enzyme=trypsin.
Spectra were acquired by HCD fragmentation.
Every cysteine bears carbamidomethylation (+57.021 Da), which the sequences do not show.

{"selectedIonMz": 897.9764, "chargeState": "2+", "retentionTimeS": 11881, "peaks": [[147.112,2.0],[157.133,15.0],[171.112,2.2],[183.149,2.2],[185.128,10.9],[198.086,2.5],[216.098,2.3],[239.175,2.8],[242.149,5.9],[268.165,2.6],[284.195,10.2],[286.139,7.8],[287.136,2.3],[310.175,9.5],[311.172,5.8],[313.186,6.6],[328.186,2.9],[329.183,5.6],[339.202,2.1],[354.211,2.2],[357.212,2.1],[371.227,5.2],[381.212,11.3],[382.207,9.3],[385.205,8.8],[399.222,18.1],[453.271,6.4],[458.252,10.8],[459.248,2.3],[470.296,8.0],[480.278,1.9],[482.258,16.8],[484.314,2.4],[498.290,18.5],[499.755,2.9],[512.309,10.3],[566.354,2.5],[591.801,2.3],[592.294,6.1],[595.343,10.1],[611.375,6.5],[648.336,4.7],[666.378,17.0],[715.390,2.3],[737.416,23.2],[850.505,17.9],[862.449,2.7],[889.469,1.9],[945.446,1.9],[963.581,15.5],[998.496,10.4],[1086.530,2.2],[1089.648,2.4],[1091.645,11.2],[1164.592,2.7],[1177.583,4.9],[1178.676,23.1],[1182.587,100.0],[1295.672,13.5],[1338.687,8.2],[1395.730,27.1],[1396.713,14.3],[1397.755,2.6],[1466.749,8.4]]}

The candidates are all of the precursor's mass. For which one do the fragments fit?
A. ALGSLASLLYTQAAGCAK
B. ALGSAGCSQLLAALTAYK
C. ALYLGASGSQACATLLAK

(B)

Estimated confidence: very strong, 99%
Interpreted peaks: {"y1 +K": 147.112, "y2 +Y": 310.175, "y3 +A": 381.212, "y4 +T": 482.258, "y5 +L": 595.343, "y6 +A": 666.378, "y7 +A": 737.416, "y8 +L": 850.505, "y9 +L": 963.581, "y10 +Q": 1091.645, "y11 +S": 1178.676, "y12 +C": 1338.687, "y13 +G": 1395.730, "y14 +A": 1466.749, "y17(2+) +LGS": 862.449, "b2 +AL": 185.128, "b3 +G": 242.149, "b4 +S": 329.183, "b10": 945.446, "b4-H2O": 311.172, "b5-H2O": 382.207, "b13-H2O": 1182.587, "b14-H2O": 1295.672, "b15-H2O": 1396.713, "a2": 157.133, "prec-NH3(2+)": 889.469, "int LG": 171.112, "int SQ-H2O": 198.086, "int SQ": 216.098, "int AALT": 357.212}